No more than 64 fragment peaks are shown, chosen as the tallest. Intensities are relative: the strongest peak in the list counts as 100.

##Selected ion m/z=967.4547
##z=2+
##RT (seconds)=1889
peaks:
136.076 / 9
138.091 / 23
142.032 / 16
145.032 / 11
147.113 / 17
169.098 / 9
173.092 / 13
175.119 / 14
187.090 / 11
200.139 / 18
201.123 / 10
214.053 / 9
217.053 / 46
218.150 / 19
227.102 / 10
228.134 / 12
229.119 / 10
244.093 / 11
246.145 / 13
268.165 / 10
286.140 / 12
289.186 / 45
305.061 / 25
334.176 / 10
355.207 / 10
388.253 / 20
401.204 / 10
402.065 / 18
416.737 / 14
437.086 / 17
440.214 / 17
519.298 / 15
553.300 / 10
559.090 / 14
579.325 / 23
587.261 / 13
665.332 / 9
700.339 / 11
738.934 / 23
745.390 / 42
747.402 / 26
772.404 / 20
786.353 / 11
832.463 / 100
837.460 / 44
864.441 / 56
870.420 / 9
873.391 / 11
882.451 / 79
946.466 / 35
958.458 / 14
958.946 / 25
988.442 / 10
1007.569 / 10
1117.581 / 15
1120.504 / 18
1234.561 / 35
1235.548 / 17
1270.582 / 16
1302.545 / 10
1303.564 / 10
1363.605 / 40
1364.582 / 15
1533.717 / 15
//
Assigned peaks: none made
Assignment: unknown
Precursor neutral mass: 1932.895 Da

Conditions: Experimental condition: method: data-dependent acquisition. The protease used was trypsin. MS/MS fragmentation: HCD.